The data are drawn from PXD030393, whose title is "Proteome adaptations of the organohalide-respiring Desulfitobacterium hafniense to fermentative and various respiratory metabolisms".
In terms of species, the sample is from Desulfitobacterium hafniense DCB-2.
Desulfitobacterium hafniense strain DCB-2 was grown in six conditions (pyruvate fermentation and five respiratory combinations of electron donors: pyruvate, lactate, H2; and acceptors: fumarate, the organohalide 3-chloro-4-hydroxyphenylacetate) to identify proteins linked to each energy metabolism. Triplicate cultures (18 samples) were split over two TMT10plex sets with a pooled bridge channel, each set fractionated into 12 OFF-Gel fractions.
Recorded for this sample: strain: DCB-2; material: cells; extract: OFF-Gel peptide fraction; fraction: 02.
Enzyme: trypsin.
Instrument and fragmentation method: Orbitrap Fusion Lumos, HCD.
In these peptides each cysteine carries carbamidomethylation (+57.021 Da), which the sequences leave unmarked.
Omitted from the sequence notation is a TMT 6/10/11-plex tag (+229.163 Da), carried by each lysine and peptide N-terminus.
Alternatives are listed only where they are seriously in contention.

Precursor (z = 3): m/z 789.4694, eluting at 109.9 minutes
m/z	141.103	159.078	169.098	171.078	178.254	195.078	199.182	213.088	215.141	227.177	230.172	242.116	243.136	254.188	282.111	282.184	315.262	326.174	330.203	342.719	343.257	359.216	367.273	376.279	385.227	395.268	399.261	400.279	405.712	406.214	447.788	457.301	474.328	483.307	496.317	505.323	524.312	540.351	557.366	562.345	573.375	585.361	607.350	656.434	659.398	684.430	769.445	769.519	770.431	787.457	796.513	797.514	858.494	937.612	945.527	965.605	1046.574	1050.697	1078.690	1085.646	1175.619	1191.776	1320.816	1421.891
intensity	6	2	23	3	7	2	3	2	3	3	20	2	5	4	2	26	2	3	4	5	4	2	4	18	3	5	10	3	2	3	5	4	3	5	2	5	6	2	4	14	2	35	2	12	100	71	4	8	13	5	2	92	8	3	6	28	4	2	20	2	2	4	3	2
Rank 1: IGGQVIPALLETSAQPGEK
Probability correct: 0.99
Modified residues: only the fixed ones | Chemical formula: C100[13C]8H182N24[15N]2O32 | Monoisotopic mass: 2365.3623 Da | Error: +10.2 ppm | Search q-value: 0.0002 | Neutral mass: 2365.386 Da | Residues the ladder does not order: P7-A8
Fragment matches: 141.103 is int(PA-CO), 159.078 is int(SA), 169.098 is int(PA), 199.182 is int(LL-CO), 215.141 is int(LE-CO), 227.177 is int(LL), 230.172 is intact tag, 243.136 is int(LE), 282.184 is int(IPA), 315.262 is a1, 330.203 is y4²⁺, 343.257 is b1, 376.279 is y1, 385.227 is y5-H2O²⁺, 395.268 is int(IPAL), 400.279 is b2, 457.301 is b3, 505.323 is y2, 524.312 is int(PALLE), 557.366 is a4, 562.345 is y3, 585.361 is b4, 656.434 is a5, 659.398 is y4, 684.430 is b5, 769.445 is y5-H2O, 769.519 is a6, 770.431 is y5-NH3, 787.457 is y5, 797.514 is b6, 858.494 is y6, 937.612 is a8, 945.527 is y7, 965.605 is b8, 1046.574 is y8, 1050.697 is a9, 1078.690 is b9, 1175.619 is y9, 1191.776 is b10, 1320.816 is b11